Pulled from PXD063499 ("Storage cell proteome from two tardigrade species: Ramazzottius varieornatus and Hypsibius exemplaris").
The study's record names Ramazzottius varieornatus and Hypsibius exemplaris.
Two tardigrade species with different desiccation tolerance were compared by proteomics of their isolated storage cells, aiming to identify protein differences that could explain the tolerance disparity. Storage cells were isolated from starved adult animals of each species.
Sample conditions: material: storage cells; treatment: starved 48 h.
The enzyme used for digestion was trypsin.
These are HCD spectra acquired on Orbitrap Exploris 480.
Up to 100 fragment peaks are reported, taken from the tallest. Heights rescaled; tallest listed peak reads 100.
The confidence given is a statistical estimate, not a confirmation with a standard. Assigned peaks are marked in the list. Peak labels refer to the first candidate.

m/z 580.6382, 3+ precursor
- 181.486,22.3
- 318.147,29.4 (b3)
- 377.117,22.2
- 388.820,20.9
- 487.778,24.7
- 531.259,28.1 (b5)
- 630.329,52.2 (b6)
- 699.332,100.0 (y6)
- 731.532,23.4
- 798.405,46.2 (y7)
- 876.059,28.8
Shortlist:
  AM(+15.99)VVNVAQLVSYSQSK 0.90
Mods: oxidation on M2
Elemental formula: C75H126N20O25S
Theoretical neutral mass: 1738.8924 Da
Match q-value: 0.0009
Organism: Hypsibius exemplaris